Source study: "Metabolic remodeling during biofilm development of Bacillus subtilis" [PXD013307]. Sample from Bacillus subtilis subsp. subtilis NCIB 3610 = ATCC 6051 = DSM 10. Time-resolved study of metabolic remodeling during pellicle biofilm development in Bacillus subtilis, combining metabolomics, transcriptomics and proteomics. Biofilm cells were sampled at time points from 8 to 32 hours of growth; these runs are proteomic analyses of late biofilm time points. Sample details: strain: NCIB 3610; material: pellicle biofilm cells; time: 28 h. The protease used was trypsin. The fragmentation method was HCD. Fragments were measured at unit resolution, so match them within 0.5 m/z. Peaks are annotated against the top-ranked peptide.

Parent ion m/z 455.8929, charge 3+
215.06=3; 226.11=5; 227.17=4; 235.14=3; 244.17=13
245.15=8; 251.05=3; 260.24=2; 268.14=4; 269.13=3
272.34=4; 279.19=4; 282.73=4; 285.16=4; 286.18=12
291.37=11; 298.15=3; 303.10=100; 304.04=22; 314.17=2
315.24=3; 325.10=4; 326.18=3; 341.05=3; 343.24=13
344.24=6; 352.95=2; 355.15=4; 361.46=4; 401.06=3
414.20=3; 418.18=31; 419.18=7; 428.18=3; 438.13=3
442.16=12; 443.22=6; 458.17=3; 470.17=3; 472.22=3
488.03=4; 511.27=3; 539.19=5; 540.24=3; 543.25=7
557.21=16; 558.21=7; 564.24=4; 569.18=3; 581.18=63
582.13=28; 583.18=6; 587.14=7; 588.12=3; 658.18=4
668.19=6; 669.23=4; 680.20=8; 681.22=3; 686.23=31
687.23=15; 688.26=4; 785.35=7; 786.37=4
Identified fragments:
y2	303.10
y3	418.18
y4	581.18
y4++	291.37
y5	680.20
b2	244.17
b3	343.24
b4	442.16
b5	557.21
b6	686.23
b7	785.35
y2-NH3	286.18
b3-H2O	325.10
y3 isotope	419.18
b5 isotope	558.21
y4 isotope	582.13
y5 isotope	681.22
b6 isotope	687.23
b7 isotope	786.37
Best hit: KDVVDEVYDQR
Certainty: almost certain
Also possible: none
Molecular formula: C58H92N16O22
Explained intensity: 67%
Bond coverage: 8 of 10
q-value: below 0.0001
Source protein: Transcription termination/antitermination protein NusA (nusA, P32727)
Position in protein: 62-72
Residues whose order the peaks leave open: K1-D2, Q10-R11